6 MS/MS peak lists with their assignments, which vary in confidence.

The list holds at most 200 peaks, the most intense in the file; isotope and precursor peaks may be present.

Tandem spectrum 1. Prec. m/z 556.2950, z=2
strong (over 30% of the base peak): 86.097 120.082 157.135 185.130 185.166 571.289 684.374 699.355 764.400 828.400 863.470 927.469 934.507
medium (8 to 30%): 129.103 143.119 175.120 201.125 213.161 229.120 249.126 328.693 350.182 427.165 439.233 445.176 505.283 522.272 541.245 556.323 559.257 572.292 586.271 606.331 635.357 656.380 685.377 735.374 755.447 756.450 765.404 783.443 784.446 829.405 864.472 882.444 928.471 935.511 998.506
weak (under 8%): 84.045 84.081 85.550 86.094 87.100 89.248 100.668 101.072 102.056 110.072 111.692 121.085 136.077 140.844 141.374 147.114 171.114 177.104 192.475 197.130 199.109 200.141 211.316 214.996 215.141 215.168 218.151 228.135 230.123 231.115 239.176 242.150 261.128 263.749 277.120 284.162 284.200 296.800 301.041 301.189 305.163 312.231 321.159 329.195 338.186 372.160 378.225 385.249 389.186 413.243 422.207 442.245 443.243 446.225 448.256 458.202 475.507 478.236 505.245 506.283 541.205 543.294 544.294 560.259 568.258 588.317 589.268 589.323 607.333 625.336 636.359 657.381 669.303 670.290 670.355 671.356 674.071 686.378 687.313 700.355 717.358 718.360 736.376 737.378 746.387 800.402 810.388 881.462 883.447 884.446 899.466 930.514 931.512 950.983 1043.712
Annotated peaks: y1+ 175.120, y2+ 338.186, y3+ 439.233, y4+ 586.271, y5+ 699.355, y5++ 350.182, y6+ 828.400, y7+ 927.469, y8+ 998.506, b2+ 185.130, b3+ 284.200, b4+ 413.243, y2-NH3+ 321.159, y3-NH3+ 422.207, y4-CH4SO+ 522.272, y4-H2O+ 568.258, y5-CH4SO+ 635.357, y6-CH4SO+ 764.400, y6-H2O+ 810.388, y7-CH4SO+ 863.470, y8-CH4SO+ 934.507, a2+ 157.135, a4+ 385.249, imm. E-H2O 84.045, imm. L/I 86.097, imm. E 102.056, imm. Y 136.077, imm. L/I M+1 87.100, y5-CH4SO+ M+1 636.359, y5+ M+1 700.355, y6-CH4SO+ M+1 765.404, y6+ M+1 829.405, y7-CH4SO+ M+1 864.472, y7+ M+1 928.471, y8-CH4SO+ M+1 935.511
Suggested sequence: LAVEIM[+15.9949]TYR
Match confidence: firm, 99%
Calculated monoisotopic mass: 1110.5743 Da
Bonds covered: 8 of 8

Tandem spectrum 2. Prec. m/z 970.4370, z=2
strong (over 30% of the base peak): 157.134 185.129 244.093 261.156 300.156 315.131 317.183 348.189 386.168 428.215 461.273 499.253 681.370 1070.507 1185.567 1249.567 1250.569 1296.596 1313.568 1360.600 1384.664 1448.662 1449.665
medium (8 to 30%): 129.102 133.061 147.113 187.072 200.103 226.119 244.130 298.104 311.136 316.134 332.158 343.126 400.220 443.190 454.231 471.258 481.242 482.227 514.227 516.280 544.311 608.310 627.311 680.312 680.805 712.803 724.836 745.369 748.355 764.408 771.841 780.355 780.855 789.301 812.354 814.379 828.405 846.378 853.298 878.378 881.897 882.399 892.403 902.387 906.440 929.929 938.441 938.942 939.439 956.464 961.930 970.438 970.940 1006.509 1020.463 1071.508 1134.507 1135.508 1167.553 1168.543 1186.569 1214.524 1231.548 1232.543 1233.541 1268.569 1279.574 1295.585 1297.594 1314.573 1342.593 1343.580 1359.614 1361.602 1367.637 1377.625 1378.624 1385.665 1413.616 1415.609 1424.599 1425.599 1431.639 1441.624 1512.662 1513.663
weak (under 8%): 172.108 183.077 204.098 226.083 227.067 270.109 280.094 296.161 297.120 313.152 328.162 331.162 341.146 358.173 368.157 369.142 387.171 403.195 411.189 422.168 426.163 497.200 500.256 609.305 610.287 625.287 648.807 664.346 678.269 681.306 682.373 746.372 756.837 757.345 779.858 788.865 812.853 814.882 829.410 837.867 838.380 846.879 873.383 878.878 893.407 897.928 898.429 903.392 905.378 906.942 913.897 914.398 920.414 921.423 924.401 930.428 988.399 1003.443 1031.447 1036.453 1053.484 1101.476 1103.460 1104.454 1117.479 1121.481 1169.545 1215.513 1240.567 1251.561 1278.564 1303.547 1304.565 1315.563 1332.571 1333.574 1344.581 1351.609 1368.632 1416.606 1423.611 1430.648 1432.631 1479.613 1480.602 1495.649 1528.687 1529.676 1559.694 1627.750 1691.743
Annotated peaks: none made
Suggested sequence: none found

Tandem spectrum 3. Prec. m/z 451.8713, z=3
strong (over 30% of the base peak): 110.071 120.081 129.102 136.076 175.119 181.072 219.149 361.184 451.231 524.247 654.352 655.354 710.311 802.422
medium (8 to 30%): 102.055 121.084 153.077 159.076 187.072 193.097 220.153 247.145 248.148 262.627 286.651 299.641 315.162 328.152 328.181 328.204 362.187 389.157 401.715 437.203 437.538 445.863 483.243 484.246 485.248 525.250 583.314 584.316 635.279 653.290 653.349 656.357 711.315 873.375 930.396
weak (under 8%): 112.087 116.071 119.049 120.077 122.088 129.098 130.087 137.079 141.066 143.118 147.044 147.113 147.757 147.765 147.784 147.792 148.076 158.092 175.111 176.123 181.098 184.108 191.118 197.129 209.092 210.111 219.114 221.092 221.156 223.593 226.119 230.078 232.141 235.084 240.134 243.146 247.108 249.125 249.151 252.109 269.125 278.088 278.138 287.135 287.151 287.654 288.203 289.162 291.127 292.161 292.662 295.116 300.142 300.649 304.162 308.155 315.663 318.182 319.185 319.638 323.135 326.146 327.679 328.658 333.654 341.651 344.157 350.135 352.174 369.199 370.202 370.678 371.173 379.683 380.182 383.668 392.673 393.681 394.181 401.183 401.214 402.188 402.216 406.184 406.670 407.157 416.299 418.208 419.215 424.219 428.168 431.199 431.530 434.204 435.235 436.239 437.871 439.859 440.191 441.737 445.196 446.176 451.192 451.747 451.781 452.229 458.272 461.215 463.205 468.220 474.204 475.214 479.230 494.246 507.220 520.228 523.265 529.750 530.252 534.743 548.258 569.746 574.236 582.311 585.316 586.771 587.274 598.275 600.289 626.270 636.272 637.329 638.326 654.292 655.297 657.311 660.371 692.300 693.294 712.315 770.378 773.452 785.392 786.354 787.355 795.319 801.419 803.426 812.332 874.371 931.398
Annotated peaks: y1+ 175.119, y2+ 304.162, y3+ 361.184, y3++ 181.098, y4+ 524.247, y4++ 262.627, y5+ 653.290, y6+ 710.311, y7+ 873.375, y8+ 930.396, y9++ 529.750, y10++ 586.771, y1-NH3+ 158.092, y2-NH3+ 287.135, y3-NH3+ 344.157, y4-NH3+ 507.220, y5-H2O+ 635.279, y6-H2O+ 692.300, b6-NH3++ 341.651, int GE-CO 159.076, int GE 187.072, int GY-CO 193.097, int GY 221.092, int NK 243.146, int YGE 350.135, int GYGE 407.157, imm. E 102.055, imm. H 110.071, imm. R-NH3 112.087, imm. Y 136.076, imm. Y M+1 137.079, y1+ M+1 176.123, y3+ M+1 362.187, y4+ M+1 525.250, y9++ M+1 530.252, y10++ M+1 587.274, y5-H2O+ M+1 636.272, y5+ M+1 654.292, y5+ M+2 655.297, y6-H2O+ M+1 693.294, y6+ M+1 711.315, y6+ M+2 712.315, y7+ M+1 874.371, y8+ M+1 931.398
Suggested sequence: [+42.0106]-HNKGYGEYGER picked at isotope +2
Match confidence: tentative, 60%
Alternative assignments: [+42.0106]-HN[+0.9840]KGYGEYGER picked at isotope +1 (speculative, 25%)
The 1 Da shift has two readings: isotope or deamidation.

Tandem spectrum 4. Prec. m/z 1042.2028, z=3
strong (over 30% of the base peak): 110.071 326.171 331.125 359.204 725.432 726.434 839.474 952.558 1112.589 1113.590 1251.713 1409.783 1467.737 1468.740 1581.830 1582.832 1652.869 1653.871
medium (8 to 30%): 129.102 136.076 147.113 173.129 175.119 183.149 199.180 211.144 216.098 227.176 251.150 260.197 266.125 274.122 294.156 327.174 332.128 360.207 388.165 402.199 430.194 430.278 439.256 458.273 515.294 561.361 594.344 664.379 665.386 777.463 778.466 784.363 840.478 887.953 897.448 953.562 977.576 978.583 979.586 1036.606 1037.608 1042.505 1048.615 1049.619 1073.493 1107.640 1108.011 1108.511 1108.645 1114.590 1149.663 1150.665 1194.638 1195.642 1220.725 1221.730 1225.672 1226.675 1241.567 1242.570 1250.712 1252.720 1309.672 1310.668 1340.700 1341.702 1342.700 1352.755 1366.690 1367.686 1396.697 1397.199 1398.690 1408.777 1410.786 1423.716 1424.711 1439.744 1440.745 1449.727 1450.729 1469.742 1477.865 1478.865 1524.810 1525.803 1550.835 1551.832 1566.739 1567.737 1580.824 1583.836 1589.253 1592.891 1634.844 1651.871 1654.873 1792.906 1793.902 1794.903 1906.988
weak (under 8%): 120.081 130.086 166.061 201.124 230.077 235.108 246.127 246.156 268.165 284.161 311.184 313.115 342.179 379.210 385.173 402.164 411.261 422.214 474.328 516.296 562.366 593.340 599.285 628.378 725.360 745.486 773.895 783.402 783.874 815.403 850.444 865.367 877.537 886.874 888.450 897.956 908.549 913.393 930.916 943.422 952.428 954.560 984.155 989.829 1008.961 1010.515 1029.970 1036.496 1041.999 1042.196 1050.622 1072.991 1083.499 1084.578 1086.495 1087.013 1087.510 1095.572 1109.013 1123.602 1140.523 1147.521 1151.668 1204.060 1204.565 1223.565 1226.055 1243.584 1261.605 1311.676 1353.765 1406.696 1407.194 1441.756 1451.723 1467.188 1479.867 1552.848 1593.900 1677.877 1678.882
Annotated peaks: y1+ 175.119, y3+ 359.204, y4+ 458.273, y5+ 515.294, y6+ 628.378, y7+ 725.432, y8+ 839.474, y9+ 952.558, y10+ 1112.589, y11+ 1225.672, y12+ 1340.700, y14+ 1550.835, y15+ 1651.871, b5+ 594.344, y3-NH3+ 342.179, y10-NH3+ 1095.572, y15-NH3+ 1634.844, int PLG 268.165, int VPS 284.161, int PVE 326.171, int C[+57.0215]LN 388.165, int LPVE 439.256, int PLDIC[+57.0215] 599.285, imm. Y 136.076, int PVE M+1 327.174, y3+ M+1 360.207, y5+ M+1 516.296, y7+ M+1 726.434, y8+ M+1 840.478, y9+ M+1 953.562, y9+ M+2 954.560, y10+ M+1 1113.590, y10+ M+2 1114.590, y11+ M+1 1226.675, y12+ M+1 1341.702, y12+ M+2 1342.700, y14+ M+1 1551.832, y14+ M+2 1552.848, y15+ M+1 1652.869, y15+ M+2 1653.871, y15+ M+3 1654.873
Suggested sequence: [+42.0106]-ILPVEDM[+15.9949]PYLADGTPLDIC[+57.0215]LNPLGVPSR picked at isotope +1
Match confidence: firm, 99%
Calculated monoisotopic mass: 3122.5668 Da
Bonds covered: 14 of 27

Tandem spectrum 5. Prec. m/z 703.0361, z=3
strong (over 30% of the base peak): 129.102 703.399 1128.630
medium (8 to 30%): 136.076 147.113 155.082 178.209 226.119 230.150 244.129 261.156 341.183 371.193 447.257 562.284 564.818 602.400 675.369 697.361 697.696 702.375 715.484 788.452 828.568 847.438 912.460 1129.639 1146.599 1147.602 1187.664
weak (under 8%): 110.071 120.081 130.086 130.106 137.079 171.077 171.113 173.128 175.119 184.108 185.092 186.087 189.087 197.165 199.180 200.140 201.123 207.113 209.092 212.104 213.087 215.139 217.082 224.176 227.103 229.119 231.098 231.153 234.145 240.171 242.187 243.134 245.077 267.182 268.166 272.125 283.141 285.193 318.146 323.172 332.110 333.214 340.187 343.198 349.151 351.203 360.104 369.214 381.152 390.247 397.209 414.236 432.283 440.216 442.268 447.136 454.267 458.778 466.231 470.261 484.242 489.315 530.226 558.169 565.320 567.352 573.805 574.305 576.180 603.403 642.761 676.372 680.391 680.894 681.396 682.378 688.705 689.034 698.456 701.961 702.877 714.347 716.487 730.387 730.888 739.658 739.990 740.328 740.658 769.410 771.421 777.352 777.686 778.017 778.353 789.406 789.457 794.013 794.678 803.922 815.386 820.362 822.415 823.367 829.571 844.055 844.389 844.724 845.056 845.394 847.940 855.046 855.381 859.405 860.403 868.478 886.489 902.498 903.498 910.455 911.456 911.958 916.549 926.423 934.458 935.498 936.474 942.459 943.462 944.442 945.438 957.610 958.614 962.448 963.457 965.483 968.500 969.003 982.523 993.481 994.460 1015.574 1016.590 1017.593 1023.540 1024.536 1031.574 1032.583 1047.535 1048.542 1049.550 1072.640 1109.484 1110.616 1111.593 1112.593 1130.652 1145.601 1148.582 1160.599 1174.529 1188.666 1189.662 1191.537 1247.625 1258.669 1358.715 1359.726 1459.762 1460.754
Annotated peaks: none made
Suggested sequence: no peptide assigned

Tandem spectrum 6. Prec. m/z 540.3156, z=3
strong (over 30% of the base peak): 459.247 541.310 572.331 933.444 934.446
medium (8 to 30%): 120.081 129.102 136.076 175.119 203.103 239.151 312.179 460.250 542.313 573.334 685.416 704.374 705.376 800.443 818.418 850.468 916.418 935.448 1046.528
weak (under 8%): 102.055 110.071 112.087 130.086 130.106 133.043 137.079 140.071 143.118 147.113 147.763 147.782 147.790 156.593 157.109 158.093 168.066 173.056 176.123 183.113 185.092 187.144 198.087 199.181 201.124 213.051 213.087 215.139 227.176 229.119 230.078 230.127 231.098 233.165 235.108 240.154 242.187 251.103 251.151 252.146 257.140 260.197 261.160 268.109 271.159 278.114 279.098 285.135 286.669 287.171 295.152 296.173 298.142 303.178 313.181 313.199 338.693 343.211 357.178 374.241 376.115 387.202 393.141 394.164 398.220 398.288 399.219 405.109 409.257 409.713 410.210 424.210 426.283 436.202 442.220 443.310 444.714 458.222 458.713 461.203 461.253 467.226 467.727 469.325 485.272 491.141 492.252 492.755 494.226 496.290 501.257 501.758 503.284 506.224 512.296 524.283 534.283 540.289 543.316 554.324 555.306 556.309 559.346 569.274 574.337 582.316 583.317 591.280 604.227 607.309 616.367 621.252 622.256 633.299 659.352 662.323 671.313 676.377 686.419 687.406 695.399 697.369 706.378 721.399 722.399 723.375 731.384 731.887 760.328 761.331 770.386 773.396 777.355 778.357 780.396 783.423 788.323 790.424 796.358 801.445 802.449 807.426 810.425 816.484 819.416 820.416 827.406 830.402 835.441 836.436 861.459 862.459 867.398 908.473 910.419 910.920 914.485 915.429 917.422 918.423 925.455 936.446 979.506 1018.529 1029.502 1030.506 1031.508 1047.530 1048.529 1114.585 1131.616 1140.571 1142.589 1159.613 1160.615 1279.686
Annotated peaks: none made
Suggested sequence: not identified

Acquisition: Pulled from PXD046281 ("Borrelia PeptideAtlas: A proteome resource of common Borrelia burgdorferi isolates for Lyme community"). The biological material was derived from Borreliella burgdorferi. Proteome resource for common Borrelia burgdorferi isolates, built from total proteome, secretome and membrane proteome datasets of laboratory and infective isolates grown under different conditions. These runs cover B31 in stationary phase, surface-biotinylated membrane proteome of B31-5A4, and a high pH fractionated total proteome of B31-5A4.